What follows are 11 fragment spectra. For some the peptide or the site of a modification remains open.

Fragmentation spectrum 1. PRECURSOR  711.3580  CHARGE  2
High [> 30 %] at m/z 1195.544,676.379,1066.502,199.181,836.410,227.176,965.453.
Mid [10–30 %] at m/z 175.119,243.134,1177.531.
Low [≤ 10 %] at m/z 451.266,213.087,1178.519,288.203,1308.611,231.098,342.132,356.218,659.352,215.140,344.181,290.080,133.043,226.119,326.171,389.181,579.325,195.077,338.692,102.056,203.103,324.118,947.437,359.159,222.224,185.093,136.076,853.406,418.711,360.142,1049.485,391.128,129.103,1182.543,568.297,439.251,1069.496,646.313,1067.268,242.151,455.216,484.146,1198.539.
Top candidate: ILQ[+0.9840]TNSNMISSGR [leaning]
Matched peaks: y1+ (175.119), a2+ (199.181), int. Q[+0.9840]T-CO (203.103), int. Q[+0.9840]T-H2O (213.087), int. LQ[+0.9840]-CO (215.140), b2+ (227.176), int. Q[+0.9840]T (231.098), int. LQ[+0.9840] (243.134), int. LQ[+0.9840]T-H2O (326.171), int. LQ[+0.9840]T (344.181), b3+ (356.218), y4-NH3+ (389.181), b4-H2O+ (439.251), y12-NH3++ (646.313), y9-H2O+ (947.437), y9+ (965.453), y10-NH3+ (1049.485), y10+ (1066.502), y11-H2O+ (1177.531), y11-NH3+ (1178.519), y11+ (1195.544), y12+ (1308.611)

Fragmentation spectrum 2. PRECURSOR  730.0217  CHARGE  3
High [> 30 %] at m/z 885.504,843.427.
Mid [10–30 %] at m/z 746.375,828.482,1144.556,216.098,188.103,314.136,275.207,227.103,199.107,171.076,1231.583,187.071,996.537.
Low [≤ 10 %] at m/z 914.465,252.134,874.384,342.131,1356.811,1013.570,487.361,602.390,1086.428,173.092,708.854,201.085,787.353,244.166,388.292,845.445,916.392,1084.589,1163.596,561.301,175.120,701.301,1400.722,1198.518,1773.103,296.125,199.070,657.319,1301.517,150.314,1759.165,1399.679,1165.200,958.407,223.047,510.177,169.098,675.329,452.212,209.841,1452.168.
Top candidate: NTDDNKVEGEAQGPEDVLKK with an M+2 precursor [fairly confident]; else NTDDN[+0.9840]KVEGEAQGPEDVLKK with an M+1 precursor [doubtful]
Deamidation and a 13C precursor both add about 1 Da.
Matched peaks (first sequence): a2+ (188.103), b2-NH3+ (199.070), b2+ (216.098), y2+ (275.207), int. PED (342.131), y3+ (388.292), y4+ (487.361), y5+ (602.390), b7+ (787.353), y7+ (828.482), y8+ (885.504), b8+ (916.392), y9-NH3+ (996.537), y9+ (1013.570), y10+ (1084.589), y13+ (1399.679)

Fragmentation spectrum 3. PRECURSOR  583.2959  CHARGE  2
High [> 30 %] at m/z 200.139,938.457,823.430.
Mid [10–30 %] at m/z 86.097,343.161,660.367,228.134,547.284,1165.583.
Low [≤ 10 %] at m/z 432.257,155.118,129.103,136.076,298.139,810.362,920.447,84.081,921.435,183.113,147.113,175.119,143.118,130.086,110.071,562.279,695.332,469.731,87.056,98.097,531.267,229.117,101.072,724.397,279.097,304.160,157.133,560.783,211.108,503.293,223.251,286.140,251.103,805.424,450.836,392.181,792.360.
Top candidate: [+57.0215]-GLDYIDREK [tentative]
Matched peaks: imm(K-NH3) (84.081), imm(L/I) (86.097), a1+ (87.056), y1-H2O+ (129.103), y1-NH3+ (130.086), imm(Y) (136.076), y1+ (147.113), a2+ (200.139), b2+ (228.134), int. LD (229.117), int. DY-CO (251.103), int. DY (279.097), b3+ (343.161), int. LDY (392.181), y3+ (432.257), y7++ (469.731), y4+ (547.284), y5+ (660.367), y6-H2O+ (805.424), y6+ (823.430), y7-H2O+ (920.447), y7-NH3+ (921.435), y7+ (938.457), precursor+ (1165.583)

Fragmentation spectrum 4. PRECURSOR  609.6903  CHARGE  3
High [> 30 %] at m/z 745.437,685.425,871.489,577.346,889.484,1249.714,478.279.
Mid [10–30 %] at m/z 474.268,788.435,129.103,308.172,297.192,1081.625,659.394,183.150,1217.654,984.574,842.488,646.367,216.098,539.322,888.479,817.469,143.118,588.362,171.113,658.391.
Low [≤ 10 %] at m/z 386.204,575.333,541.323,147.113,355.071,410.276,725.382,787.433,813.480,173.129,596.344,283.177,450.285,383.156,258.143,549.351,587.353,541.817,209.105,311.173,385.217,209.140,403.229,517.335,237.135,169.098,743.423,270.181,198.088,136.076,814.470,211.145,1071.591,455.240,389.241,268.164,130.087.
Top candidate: VAVAHVPAPIGEPAKLEK with an M+1 precursor [confident]
Matched peaks: y1-H2O+ (129.103), y1-NH3+ (130.087), a2+ (143.118), y1+ (147.113), int. PA (169.098), b2+ (171.113), int. PI-CO (183.150), int. AH (209.105), int. HV-CO (209.140), int. PI (211.145), int. HV (237.135), y2-H2O+ (258.143), int. VPA (268.164), b3+ (270.181), int. PAK (297.192), int. VAH (308.172), y3+ (389.241), int. PAKL (410.276), a5+ (450.285), b5+ (478.279), y4+ (517.335), int. PAKLE (539.322), a6+ (549.351), b6+ (577.346), b14-H2O++ (646.367), y6+ (685.425), y14++ (743.423), b8+ (745.437), y7+ (814.470), b9+ (842.488), y8+ (871.489), y9+ (984.574), y10+ (1081.625), y12+ (1249.714)

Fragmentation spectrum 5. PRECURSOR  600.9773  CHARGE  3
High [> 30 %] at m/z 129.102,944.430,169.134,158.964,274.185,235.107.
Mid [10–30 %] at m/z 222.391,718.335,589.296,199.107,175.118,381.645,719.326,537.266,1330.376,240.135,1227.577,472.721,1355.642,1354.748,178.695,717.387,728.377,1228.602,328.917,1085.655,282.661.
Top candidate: KTSQKPVSPEEGEEVR with an M+1 precursor [fairly confident]
Matched peaks: y1+ (175.118), y2+ (274.185), y8++ (472.721), y5+ (589.296), y6+ (718.335), y8+ (944.430), y11+ (1227.577)

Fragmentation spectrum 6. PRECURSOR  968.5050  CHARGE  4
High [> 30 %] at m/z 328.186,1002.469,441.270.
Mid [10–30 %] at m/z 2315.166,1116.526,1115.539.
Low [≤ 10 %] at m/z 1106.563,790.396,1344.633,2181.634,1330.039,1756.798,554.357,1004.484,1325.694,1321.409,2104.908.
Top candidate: DLVLIPIAFTSDHIETLYEIDKEVIPDSGSPDTVK with an M+1 precursor [tentative]
Matched peaks: b3+ (328.186), b4+ (441.270), b5+ (554.357), y8+ (790.396), y10+ (1002.469), y11+ (1115.539)

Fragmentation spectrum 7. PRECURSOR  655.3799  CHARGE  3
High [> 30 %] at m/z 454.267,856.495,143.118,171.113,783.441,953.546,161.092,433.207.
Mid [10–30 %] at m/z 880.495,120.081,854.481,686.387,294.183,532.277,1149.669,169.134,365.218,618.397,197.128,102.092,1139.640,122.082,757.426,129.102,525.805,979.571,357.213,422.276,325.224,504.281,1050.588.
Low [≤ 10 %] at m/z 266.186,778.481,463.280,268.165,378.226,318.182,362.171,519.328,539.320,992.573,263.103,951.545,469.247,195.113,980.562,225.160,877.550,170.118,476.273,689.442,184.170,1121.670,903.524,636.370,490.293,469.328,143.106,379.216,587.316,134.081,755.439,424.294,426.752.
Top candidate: none found

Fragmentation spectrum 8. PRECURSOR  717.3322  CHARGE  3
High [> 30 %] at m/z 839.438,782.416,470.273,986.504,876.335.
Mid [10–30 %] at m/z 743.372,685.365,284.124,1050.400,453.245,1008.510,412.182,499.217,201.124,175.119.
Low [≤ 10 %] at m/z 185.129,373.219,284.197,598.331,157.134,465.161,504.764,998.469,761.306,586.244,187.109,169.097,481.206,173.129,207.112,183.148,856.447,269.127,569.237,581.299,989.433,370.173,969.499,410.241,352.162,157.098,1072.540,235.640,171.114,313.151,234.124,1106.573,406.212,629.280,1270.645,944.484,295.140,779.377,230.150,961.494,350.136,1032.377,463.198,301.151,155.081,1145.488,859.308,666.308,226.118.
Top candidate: SSPADQSFDDIFGPSQPPTR with an M+1 precursor [confident]
Matched peaks: int. GP (155.081), int. PA (169.097), y1+ (175.119), int. QP (226.118), y4++ (235.640), int. PAD (284.124), int. PSQ-H2O (295.140), int. PSQ (313.151), int. SFD (350.136), int. GPSQ (370.173), y3+ (373.219), int. PADQ (412.182), y4-NH3+ (453.245), int. SFDD (465.161), y4+ (470.273), int. PADQS (499.217), y5-NH3+ (581.299), b6+ (586.244), y5+ (598.331), y6+ (685.365), y7+ (782.416), y8+ (839.438), y9+ (986.504), b10+ (1050.400)

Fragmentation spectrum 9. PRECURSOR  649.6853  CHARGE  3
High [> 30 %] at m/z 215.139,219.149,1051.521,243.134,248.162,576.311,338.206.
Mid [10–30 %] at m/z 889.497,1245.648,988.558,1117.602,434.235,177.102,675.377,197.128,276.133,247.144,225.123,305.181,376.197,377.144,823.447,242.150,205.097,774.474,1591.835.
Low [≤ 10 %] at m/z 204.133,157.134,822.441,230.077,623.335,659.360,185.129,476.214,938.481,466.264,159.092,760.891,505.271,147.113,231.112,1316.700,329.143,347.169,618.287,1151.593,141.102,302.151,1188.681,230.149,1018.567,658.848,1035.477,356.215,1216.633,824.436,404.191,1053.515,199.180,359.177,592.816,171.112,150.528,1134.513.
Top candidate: ELLAGFAGAEVDK[+57.0215]LVETK [tentative]; else ELLAGFAGAEVDKLVE[+57.0215]TK [doubtful]
These differ only in where the modification sits.
Matched peaks (first sequence): y1+ (147.113), int. LA-CO (157.134), int. GF-CO (177.102), int. LA (185.129), int. GF (205.097), a2+ (215.139), b2-H2O+ (225.123), y2-H2O+ (230.149), int. LAG (242.150), b2+ (243.134), y2+ (248.162), int. AGF (276.133), int. AGAE (329.143), b3-H2O+ (338.206), int. AGFA (347.169), b3+ (356.215), b5-H2O+ (466.264), y11++ (623.335), y12++ (658.848), y14++ (760.891), y6+ (774.474), y7+ (889.497), y8+ (988.558), y9+ (1117.602), y11+ (1245.648), y12+ (1316.700), y15+ (1591.835)

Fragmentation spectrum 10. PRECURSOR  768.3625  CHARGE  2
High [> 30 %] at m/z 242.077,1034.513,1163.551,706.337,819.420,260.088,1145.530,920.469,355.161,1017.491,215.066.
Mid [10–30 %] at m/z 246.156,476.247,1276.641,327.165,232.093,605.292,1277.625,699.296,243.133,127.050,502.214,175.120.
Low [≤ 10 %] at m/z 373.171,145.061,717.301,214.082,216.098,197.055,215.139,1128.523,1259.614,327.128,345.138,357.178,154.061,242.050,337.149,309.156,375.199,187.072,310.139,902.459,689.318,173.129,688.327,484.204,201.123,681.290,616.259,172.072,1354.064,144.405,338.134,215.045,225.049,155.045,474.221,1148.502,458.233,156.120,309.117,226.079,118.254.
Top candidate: [+57.0215]-DSLENTLTETEAR [leaning]; else D[+57.0215]SLENTLTETEAR [doubtful]
These differ only in where the modification sits.
Matched peaks (first sequence): a1+ (145.061), int. SL-CO (173.129), y1+ (175.120), int. SL (201.123), int. TL (215.139), int. NT (216.098), a2+ (232.093), b2-H2O+ (242.077), int. LE (243.133), y2+ (246.156), b2+ (260.088), int. ENT-H2O (327.128), int. ENT (345.138), b3-H2O+ (355.161), int. LEN (357.178), b3+ (373.171), y3+ (375.199), y4-H2O+ (458.233), a4+ (474.221), y4+ (476.247), b4-H2O+ (484.204), b4+ (502.214), y5+ (605.292), b5+ (616.259), y6-H2O+ (688.327), b6-H2O+ (699.296), y6+ (706.337), b6+ (717.301), y7+ (819.420), y8-H2O+ (902.459), y8+ (920.469), y9-NH3+ (1017.491), y9+ (1034.513), y10+ (1163.551), y11-NH3+ (1259.614), y11+ (1276.641)

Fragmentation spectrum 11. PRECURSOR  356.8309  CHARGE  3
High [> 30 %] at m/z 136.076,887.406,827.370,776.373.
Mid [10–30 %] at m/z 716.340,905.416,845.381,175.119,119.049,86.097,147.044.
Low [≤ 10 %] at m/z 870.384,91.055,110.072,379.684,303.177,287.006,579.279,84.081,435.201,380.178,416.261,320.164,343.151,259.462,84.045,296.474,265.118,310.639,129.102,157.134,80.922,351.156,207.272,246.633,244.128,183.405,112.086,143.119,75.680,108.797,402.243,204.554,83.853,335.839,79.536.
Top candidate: YEHELALR with a calcium ion in place of two protons (+37.947 Da) (unlocalised) [fairly confident]
Matched peaks: imm(E-H2O) (84.045), imm(L/I) (86.097), imm(H) (110.072), imm(R-NH3) (112.086), imm(Y) (136.076), y1+ (175.119), y6+++ (259.462), a2+ (265.118), y5++ (320.164), precursor-NH3+++ (351.156), y6-H2O++ (379.684), y6-NH3++ (380.178), y6+ (776.373), y7-H2O+ (887.406), y7+ (905.416)

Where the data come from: Taxon: Verticillium dahliae JR2. The study characterises the four velvet proteins of the plant-pathogenic fungus Verticillium dahliae (Vel1, Vel2, Vel3, Vos1) in development, secondary metabolism and tomato infection. For the proteomics part, GFP-tagged velvet proteins were affinity-purified from vegetative mycelium with GFP-Trap beads and compared with free GFP and wild-type controls to find interaction partners. Digestion: trypsin. Mass spectrometer used: Q Exactive HF. Charge deconvolution was applied to those fragments whose charge was readable.